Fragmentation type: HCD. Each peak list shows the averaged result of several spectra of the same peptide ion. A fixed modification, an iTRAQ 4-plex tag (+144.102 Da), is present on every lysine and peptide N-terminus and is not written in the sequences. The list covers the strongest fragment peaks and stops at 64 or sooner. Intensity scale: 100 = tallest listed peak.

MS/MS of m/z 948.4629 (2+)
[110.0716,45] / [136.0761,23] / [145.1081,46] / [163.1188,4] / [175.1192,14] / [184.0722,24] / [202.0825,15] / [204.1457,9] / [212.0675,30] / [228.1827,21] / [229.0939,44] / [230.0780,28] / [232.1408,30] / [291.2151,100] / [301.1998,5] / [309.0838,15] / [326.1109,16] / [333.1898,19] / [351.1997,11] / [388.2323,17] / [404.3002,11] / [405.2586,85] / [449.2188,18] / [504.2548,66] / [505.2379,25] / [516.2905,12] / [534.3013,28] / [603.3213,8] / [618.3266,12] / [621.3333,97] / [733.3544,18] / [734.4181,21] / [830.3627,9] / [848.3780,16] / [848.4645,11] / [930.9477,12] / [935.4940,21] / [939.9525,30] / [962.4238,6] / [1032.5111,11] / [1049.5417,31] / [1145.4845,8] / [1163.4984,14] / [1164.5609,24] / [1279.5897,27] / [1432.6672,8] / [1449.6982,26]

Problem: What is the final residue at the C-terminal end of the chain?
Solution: K, lysine.

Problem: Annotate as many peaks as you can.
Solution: y1 291.2151; y4 621.3333; y2 405.2586; b4 504.2548; whole tag 145.1081; y8 1049.5417; b1 232.1408; precursor-NH3++ 939.9525; y3 534.3013; DN internal 230.0780; y10 1279.5897; y12 1449.6982; y9 1164.5609; NS-H2O internal 184.0722; y5 734.4181; y7 935.4940; b2 333.1898; y2-NH3 388.2323; NS internal 202.0825; y3-H2O 516.2905; y6 848.4645; y8-NH3 1032.5111; b7-NH3 830.3627; a1 204.1457; y4-H2O 603.3213; b10-NH3 1145.4845; y12-NH3 1432.6672

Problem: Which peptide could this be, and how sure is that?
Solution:
* STNGIDDNSNISENK (prob. 99%)

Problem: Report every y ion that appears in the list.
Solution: y1, y2, y3, y4, y5, y6, y7, y8, y9, y10 and y12.

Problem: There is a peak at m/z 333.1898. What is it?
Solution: The peak at m/z 333.1898 is assigned to b2, which represents the first 2 residues (ST), charge 1+.

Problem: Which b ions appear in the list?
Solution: b1, b2 and b4.